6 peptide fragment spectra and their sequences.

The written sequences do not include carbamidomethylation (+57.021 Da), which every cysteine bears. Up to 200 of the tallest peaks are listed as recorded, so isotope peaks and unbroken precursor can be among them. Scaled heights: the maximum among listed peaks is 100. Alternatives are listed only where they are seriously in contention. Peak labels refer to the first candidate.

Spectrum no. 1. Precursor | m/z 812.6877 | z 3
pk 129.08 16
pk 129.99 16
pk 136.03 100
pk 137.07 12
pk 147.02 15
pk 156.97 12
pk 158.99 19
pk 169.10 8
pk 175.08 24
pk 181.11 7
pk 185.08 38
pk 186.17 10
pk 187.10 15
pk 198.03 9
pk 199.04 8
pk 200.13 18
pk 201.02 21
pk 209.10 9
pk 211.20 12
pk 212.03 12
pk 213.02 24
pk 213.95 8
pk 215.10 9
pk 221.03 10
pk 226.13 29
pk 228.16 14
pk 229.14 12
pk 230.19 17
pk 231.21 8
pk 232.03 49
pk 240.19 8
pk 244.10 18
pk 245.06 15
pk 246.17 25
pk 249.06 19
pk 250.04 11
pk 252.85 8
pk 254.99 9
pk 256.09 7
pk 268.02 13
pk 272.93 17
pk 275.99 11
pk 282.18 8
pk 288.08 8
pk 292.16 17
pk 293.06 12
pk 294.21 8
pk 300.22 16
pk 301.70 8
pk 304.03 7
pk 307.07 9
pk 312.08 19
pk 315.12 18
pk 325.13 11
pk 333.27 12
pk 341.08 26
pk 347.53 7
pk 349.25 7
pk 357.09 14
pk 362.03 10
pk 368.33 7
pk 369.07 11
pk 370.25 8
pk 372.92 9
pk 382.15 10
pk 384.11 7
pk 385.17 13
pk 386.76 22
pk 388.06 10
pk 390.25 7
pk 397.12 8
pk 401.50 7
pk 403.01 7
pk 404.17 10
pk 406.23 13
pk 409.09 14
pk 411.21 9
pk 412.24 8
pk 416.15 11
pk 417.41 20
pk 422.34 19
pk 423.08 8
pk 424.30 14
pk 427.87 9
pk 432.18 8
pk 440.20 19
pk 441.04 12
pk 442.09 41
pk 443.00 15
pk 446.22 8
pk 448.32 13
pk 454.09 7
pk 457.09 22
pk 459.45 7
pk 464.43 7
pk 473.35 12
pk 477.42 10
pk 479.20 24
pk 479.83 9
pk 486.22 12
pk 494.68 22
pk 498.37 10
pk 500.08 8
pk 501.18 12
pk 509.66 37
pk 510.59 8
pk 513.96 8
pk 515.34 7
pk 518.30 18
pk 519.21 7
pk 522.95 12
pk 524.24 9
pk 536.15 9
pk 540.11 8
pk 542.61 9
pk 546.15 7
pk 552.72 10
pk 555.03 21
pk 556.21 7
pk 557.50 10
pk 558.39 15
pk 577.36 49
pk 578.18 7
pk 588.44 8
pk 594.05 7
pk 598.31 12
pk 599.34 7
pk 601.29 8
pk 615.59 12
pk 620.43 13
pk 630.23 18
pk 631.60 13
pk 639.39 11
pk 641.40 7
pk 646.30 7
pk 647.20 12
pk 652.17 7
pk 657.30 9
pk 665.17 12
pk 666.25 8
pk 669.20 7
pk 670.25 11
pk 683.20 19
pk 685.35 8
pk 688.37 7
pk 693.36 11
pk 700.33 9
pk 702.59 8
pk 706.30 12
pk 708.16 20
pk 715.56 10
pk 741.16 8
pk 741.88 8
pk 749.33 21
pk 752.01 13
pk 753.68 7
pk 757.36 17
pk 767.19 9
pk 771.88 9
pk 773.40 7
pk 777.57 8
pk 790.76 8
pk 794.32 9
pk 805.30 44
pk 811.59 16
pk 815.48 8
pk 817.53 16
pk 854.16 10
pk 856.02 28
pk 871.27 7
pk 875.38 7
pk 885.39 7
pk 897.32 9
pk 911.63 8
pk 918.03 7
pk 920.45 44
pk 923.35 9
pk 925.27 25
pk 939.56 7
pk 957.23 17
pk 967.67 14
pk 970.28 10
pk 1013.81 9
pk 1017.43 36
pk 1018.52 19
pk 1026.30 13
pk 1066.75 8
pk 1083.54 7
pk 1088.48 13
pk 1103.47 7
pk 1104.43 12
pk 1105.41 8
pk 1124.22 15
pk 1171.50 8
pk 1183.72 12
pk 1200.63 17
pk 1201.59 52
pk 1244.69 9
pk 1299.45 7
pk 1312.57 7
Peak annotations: y2 = 232.03; y5 = 577.36; y6 = 706.30; y7 = 805.30; y9 = 1017.43; y9^2 = 509.66; y10 = 1104.43; y11 = 1201.59; y15^2 = 815.48; b4 = 333.27; b8 = 693.36; y6-H2O = 688.37; y1 or b2 = 175.08; y8 or b10 = 920.45; y5 M+1 = 578.18; y9 M+1 = 1018.52; y10 M+1 = 1105.41
Ranked matches:
  SSSAMASANLADEPSPDVETEDGR (fairly high)
Bonds covered: 10 of 23
Species: Rattus norvegicus

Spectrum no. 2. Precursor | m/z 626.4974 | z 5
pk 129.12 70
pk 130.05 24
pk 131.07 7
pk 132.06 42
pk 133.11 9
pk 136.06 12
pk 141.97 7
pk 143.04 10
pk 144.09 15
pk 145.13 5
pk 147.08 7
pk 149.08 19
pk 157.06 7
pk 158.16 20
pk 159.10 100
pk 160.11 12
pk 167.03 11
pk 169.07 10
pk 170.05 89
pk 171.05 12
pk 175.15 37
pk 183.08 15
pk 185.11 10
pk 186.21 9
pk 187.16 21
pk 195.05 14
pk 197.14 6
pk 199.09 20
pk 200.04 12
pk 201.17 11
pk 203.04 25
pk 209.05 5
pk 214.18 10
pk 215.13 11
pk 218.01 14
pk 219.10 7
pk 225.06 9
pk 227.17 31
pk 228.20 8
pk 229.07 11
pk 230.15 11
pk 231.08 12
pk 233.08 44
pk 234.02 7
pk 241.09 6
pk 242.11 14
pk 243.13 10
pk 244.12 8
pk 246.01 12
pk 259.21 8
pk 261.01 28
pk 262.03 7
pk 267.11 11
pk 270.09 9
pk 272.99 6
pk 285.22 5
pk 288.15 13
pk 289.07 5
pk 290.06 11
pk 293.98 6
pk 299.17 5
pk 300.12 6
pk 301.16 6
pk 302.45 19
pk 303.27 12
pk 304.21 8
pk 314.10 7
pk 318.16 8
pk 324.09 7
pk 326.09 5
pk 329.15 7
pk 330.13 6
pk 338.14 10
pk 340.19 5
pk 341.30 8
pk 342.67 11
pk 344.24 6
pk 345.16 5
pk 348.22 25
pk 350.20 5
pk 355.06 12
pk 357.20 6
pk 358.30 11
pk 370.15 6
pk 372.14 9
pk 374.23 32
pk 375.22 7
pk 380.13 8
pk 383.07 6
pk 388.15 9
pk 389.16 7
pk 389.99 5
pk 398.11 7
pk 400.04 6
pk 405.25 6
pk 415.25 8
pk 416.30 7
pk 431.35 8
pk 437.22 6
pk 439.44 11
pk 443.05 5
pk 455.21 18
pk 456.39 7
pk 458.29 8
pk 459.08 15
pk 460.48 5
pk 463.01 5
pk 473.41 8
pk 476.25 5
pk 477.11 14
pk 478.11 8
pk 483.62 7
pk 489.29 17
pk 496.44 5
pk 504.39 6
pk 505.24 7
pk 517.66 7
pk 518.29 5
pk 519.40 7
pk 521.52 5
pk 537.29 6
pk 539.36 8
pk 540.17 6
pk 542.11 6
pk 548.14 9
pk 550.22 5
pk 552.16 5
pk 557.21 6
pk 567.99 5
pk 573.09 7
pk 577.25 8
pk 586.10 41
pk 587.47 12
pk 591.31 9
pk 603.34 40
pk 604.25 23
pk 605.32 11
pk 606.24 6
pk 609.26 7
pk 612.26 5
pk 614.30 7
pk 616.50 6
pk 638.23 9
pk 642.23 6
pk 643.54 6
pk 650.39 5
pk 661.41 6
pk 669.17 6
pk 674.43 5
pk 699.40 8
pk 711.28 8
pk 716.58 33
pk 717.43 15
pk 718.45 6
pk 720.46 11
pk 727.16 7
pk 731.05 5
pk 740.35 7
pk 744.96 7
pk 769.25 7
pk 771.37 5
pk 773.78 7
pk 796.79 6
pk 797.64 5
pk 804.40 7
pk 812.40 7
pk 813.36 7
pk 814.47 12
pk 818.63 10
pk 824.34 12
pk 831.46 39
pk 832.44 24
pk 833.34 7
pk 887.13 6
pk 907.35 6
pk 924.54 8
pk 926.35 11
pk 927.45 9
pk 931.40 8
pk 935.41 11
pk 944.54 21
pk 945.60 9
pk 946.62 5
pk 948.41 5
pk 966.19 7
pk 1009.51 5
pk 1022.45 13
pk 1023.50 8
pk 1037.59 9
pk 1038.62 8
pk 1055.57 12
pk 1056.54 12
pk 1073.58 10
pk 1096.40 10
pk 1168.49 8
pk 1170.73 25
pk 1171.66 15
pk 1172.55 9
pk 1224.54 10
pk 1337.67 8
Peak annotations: y1 = 175.15; y2 = 303.27; y3 = 374.23; y4 = 489.29; y5 = 603.34; y6 = 716.58; y7 = 831.46; y8 = 944.54; y9 = 1073.58; y10 = 1170.73; y10^2 = 586.10; b2 = 318.16; y1-NH3 = 158.16; y2-H2O = 285.22; y6-NH3 = 699.40; y7-NH3 = 814.47; y9-H2O = 1055.57; y9-NH3 = 1056.54; b2-H2O = 300.12; imm(Y) = 136.06; imm(W) = 159.10; y3 M+1 = 375.22; y6 M+1 = 717.43; y7 M+1 = 832.44; y8 M+1 = 945.60; y10 M+1 = 1171.66
Ranked matches:
  WMNVGHEEEELKPYSEPELDLNDAKR (fairly high)
Bonds covered: 11 of 25
Species: Rattus norvegicus

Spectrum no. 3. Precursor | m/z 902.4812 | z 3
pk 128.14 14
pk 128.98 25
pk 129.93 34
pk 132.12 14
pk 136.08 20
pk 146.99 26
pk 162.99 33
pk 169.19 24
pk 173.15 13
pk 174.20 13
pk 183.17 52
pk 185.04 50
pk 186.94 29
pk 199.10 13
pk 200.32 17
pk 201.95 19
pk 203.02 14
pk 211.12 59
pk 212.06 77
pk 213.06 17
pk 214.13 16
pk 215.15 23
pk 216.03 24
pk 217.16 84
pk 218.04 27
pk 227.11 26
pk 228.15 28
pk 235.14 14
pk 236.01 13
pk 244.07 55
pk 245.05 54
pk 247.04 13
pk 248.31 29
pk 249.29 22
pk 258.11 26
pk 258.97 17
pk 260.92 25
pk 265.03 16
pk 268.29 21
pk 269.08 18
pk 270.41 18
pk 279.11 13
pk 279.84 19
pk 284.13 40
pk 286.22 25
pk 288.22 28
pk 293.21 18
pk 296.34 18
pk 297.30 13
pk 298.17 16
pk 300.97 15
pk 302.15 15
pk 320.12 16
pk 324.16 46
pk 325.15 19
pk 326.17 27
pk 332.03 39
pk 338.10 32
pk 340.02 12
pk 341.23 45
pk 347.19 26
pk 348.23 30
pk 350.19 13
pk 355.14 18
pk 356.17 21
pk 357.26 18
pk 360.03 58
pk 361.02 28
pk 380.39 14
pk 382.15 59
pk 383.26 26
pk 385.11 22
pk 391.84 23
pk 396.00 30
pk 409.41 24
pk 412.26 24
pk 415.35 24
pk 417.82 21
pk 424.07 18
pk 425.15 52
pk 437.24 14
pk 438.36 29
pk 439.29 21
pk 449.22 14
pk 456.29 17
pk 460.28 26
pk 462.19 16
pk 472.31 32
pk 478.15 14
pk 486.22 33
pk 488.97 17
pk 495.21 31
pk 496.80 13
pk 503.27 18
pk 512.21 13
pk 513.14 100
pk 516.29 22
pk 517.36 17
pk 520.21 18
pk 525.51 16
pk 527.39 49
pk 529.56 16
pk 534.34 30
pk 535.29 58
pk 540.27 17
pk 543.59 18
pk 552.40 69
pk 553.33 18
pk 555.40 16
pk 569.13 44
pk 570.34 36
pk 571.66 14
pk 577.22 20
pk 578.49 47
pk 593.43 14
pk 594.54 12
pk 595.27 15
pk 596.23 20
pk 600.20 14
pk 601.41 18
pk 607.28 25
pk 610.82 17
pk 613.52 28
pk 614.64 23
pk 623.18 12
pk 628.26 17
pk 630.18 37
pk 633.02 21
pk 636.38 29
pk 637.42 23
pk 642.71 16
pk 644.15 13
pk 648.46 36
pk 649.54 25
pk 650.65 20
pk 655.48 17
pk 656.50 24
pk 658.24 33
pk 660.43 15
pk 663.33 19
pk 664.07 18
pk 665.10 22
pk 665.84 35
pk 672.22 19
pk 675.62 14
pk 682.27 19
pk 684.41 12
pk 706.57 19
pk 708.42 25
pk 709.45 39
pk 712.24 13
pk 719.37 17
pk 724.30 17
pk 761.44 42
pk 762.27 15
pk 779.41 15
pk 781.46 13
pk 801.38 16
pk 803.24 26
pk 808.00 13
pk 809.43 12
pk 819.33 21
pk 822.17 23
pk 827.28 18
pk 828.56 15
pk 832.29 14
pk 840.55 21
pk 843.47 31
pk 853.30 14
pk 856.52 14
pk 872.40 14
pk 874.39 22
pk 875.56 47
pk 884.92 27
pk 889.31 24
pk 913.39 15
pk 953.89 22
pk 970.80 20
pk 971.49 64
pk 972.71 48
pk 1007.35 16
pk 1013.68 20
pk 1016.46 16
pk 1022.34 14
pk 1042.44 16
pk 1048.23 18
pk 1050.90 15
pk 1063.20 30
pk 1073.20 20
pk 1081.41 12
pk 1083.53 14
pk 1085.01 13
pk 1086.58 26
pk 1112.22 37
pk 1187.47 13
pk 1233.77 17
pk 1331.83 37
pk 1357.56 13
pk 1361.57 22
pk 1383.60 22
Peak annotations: y1 = 146.99; y5 = 535.29; y6 = 648.46; y7 = 761.44; y9 = 971.49; y10 = 1086.58; y11 = 1233.77; b7 = 658.24; b9 = 872.40; b11 = 1016.46; y8 or y16^2 = 874.39; y7 M+1 = 762.27
Ranked matches:
  YGGPLGITISGTEEPFDPIIISSLTK (fairly high)
Bonds covered: 10 of 25
Species: Rattus norvegicus

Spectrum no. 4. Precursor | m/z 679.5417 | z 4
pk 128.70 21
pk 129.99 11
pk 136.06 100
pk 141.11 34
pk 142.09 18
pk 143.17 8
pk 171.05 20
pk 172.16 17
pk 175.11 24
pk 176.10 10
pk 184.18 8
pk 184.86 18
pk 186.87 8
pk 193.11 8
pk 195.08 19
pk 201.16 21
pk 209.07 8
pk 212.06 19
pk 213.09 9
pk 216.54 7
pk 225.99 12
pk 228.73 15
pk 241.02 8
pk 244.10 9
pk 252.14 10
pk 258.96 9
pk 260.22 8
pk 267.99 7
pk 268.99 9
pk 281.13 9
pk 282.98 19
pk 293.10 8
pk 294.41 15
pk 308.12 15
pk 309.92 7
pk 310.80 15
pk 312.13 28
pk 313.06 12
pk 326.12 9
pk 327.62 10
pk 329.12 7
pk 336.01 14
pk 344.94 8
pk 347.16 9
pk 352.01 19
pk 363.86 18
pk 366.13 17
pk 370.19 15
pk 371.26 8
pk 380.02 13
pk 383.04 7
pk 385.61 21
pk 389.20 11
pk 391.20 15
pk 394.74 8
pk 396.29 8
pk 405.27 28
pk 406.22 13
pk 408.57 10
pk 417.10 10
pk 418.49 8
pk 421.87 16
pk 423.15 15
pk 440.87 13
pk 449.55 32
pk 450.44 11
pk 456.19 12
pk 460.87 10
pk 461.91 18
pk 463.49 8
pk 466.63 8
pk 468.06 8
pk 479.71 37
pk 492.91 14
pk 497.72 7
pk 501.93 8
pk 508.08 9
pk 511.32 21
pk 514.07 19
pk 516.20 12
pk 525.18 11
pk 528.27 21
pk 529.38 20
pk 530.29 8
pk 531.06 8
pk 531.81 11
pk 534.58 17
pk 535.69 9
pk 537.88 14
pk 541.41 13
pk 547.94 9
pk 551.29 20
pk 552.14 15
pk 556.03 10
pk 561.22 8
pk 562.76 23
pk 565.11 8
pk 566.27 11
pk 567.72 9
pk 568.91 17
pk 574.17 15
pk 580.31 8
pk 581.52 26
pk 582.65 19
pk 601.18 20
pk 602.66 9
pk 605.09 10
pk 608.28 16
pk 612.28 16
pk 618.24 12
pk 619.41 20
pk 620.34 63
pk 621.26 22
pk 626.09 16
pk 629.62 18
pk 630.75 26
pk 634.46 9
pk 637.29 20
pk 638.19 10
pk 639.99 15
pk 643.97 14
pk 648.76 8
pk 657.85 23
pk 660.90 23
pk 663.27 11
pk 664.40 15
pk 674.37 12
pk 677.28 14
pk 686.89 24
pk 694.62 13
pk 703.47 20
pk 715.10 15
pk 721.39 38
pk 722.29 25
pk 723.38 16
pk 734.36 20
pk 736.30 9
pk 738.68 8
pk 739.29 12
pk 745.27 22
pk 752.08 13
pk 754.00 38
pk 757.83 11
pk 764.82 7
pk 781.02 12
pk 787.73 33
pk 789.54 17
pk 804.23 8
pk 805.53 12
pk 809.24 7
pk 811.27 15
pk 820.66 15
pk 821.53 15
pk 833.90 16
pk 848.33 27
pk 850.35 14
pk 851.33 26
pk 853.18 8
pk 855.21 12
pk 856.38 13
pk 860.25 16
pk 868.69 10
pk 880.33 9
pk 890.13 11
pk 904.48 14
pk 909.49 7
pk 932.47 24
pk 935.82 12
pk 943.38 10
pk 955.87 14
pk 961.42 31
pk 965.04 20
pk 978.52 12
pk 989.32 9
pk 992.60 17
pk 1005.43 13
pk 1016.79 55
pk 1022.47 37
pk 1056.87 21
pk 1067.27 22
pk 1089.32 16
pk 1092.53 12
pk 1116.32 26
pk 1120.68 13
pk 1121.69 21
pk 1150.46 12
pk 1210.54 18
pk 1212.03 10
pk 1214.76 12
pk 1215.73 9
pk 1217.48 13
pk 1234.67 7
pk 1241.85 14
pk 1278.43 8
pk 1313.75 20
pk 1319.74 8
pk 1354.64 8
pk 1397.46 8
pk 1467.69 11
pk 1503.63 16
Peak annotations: y1 = 175.11; y2 = 312.13; y3 = 449.55; y6 = 620.34; y7 = 721.39; y8 = 850.35; y9 = 978.52; y14^2 = 754.00; y15^2 = 789.54; y18^2 = 965.04; y19^2 = 1022.47; b18^2 = 787.73; y9-NH3 = 961.42; a2 = 141.11; imm(Y) = 136.06; y3 M+1 = 450.44; y6 M+1 = 621.26
Ranked matches:
  APGGGGSTSDSTYAHGNGYQETGGGHHR (fairly high)
Bonds covered: 12 of 27
Species: Rattus norvegicus

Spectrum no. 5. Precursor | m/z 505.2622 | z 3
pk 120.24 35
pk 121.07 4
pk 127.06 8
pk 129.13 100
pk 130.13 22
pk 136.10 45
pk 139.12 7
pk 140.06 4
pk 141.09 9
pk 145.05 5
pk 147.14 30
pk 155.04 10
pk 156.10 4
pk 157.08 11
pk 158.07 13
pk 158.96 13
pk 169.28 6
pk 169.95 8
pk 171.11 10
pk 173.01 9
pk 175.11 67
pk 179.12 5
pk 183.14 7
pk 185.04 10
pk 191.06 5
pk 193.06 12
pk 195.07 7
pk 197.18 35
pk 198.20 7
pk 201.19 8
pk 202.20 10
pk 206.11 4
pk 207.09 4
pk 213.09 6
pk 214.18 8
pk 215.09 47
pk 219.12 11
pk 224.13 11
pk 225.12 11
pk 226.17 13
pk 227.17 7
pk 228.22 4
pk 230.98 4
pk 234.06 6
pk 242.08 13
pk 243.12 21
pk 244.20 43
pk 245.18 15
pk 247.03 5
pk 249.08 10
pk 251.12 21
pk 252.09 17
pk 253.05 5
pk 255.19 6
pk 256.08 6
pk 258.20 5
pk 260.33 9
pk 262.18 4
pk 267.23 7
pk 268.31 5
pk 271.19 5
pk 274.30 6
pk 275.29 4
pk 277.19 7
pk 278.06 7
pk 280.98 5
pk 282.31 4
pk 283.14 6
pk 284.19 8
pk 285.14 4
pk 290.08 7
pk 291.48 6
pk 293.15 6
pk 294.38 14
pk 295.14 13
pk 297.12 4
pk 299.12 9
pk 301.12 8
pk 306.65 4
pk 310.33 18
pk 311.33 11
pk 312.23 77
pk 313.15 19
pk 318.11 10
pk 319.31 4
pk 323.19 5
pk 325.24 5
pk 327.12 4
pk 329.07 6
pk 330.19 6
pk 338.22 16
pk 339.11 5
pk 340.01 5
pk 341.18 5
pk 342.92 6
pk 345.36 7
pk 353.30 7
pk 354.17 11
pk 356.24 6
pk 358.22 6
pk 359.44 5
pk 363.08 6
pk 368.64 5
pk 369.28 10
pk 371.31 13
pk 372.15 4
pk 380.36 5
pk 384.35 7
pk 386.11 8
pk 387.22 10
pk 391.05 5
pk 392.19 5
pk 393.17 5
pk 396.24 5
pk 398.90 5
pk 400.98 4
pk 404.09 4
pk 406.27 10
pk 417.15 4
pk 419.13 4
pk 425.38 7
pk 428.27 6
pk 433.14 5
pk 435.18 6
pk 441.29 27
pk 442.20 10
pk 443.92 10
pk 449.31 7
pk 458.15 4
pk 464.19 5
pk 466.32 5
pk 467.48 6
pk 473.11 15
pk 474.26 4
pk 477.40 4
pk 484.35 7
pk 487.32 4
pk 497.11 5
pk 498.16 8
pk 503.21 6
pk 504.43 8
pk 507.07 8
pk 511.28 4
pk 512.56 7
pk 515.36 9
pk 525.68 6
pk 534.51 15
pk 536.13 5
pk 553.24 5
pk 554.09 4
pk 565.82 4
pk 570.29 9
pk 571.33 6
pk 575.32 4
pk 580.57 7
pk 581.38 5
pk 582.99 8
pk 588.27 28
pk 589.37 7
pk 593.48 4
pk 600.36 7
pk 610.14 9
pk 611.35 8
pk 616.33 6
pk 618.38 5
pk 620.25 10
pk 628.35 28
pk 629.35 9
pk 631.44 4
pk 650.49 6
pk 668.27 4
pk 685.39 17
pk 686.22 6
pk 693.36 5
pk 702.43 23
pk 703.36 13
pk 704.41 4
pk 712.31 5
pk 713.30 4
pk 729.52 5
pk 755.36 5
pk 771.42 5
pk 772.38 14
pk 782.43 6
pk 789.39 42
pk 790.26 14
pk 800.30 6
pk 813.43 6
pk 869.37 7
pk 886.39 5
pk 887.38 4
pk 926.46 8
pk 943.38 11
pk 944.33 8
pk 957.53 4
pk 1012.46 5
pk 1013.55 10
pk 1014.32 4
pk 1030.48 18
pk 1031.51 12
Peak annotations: y1 = 175.11; y2 = 312.23; y3 = 441.29; y4 = 588.27; y5 = 702.43; y6 = 789.39; y7 = 886.39; y7^2 = 443.92; y8 = 943.38; y9 = 1030.48; b3 = 371.31; b4 = 484.35; b6 = 628.35; b9 = 926.46; y1-NH3 = 158.07; y4-H2O = 570.29; y6-NH3 = 772.38; y1-H2O or y2^2 = 157.08; imm(F) = 120.24; b3 M+1 = 372.15; y3 M+1 = 442.20; y4 M+1 = 589.37; b6 M+1 = 629.35; y5 M+1 = 703.36; y6 M+1 = 790.26; y8 M+1 = 944.33; y9 M+1 = 1031.51
Ranked matches:
  KIEISGPSNFEHR (high)
Bonds covered: 10 of 12
Species: Rattus norvegicus

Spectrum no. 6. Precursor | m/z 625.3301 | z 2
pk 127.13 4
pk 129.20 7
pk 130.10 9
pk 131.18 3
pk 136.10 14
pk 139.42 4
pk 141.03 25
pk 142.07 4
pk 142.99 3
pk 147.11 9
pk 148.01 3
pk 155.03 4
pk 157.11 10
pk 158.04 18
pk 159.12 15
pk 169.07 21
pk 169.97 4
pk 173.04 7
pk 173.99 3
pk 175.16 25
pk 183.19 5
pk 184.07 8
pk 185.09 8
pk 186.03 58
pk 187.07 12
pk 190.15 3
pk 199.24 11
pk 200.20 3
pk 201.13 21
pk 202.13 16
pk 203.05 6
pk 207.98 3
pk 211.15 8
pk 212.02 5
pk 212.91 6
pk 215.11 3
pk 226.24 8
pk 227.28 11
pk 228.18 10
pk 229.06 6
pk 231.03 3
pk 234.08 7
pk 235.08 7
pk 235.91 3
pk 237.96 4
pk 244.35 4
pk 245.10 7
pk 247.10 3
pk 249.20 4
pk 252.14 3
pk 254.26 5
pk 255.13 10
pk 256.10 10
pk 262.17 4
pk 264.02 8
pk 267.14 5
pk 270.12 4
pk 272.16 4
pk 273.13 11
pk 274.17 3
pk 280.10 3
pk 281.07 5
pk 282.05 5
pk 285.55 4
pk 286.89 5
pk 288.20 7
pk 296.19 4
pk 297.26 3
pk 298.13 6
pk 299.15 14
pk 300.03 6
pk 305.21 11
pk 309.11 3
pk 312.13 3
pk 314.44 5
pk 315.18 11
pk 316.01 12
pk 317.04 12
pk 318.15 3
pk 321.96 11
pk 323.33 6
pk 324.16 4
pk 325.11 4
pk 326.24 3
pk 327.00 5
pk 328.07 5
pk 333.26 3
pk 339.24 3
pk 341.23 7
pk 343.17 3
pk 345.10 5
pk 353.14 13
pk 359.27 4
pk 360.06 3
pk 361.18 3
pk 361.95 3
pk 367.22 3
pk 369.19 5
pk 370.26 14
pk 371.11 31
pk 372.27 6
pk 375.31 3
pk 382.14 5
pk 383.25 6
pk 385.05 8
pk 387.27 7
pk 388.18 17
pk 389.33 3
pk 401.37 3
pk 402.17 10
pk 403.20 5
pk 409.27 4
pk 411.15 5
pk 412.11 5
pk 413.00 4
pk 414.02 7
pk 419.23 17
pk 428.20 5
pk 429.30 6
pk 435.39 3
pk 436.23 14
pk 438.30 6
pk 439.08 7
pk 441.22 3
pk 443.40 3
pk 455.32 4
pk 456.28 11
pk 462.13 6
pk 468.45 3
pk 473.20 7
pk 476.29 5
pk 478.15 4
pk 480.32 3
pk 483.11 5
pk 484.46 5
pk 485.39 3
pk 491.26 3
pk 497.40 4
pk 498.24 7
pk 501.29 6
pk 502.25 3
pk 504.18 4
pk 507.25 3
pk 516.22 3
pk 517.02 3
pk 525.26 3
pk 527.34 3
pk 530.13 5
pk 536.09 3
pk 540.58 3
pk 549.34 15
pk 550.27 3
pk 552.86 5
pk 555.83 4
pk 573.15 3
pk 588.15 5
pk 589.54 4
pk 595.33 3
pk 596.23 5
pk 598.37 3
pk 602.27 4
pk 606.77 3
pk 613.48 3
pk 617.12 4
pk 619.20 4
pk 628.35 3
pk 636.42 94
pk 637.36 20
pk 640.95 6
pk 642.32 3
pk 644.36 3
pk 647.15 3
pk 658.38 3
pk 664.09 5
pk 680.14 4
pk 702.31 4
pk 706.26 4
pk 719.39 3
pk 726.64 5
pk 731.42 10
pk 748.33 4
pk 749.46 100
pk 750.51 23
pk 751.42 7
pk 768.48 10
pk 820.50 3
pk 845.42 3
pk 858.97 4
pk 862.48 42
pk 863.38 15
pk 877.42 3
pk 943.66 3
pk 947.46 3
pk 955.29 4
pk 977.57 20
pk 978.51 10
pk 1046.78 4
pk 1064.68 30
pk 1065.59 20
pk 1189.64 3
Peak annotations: y1 = 175.16; y3 = 436.23; y4 = 549.34; y5 = 636.42; y6 = 749.46; y7 = 862.48; y8 = 977.57; y9 = 1064.68; b2 = 186.03; b3 = 273.13; b4 = 388.18; b5 = 501.29; y1-H2O = 157.11; y2-NH3 = 305.21; y3-NH3 = 419.23; y6-H2O = 731.42; b2-NH3 = 169.07; b3-H2O = 255.13; b4-H2O = 370.26; b4-NH3 = 371.11; a2 or y1-NH3 = 158.04; b4-NH3 M+1 = 372.27; b4 M+1 = 389.33; b5 M+1 = 502.25; y4 M+1 = 550.27; y5 M+1 = 637.36; y6 M+1 = 750.51; y7 M+1 = 863.38; y8 M+1 = 978.51; y9 M+1 = 1065.59
Ranked matches:
  ANSDIISLNFR (high)
Bonds covered: 8 of 10
Species: Rattus norvegicus

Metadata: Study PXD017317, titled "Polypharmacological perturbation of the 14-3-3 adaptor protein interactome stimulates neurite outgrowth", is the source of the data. Sample from Rattus norvegicus. The proteins had been digested by trypsin. Analysis was carried out on Orbitrap Fusion. The fragment scans are low resolution (about ±0.5 m/z).